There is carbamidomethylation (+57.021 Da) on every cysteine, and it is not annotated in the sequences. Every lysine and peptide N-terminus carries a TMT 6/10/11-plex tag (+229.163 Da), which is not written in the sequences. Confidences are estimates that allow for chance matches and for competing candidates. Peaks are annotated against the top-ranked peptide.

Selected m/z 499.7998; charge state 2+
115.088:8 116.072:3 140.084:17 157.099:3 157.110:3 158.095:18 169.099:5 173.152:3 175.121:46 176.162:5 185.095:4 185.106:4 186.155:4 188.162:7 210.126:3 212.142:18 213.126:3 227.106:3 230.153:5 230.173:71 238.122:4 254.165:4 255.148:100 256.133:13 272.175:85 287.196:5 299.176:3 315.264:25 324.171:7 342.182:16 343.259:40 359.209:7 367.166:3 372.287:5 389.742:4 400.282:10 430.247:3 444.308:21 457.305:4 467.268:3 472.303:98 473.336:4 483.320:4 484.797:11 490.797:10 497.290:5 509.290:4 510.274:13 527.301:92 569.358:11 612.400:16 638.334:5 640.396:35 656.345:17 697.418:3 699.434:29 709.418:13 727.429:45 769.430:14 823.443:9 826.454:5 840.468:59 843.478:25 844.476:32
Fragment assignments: 175.121 y1, 272.175 y2, 359.209 y3, 430.247 y4, 527.301 y5, 656.345 y6, 343.259 b1, 472.303 b2, 569.358 b3, 640.396 b4, 727.429 b5, 157.110 y1-H2O, 158.095 y1-NH3, 254.165 y2-H2O, 255.148 y2-NH3, 342.182 y3-NH3, 509.290 y5-H2O, 510.274 y5-NH3, 638.334 y6-H2O, 709.418 b5-H2O, 315.264 a1, 444.308 a2, 612.400 a4, 699.434 a5, 490.797 precursor-H2O++, 157.099 internal-SP-CO, 169.099 internal-PA, 185.095 internal-SP, 227.106 internal-EP, 238.122 internal-PAS-H2O, 256.133 internal-PAS, 230.173 tag ion
Proposed peptides: {"LEPASPR": "almost certain"}
Elemental formula: C41[13C]4H76N11[15N]O13
Precursor mass error: +9.1 ppm
Share of listed intensity explained: 74%
Cleavages seen: 6 of 6
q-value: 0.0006
Protein match: Putative formate dehydrogenase formation protein FdhE (Dhaf_4268, B8FUK3)
Species: Desulfitobacterium hafniense
Residues the ladder does not order: none

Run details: Sample: Desulfitobacterium hafniense DCB-2. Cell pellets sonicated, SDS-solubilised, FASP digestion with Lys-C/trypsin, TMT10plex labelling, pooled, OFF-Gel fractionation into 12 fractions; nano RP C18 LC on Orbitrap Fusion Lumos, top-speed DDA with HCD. Sample conditions: strain: DCB-2; material: cells; extract: OFF-Gel peptide fraction; fraction: 07. The sample was digested using trypsin. Fragmentation was carried out by HCD, with Orbitrap Fusion Lumos as the instrument.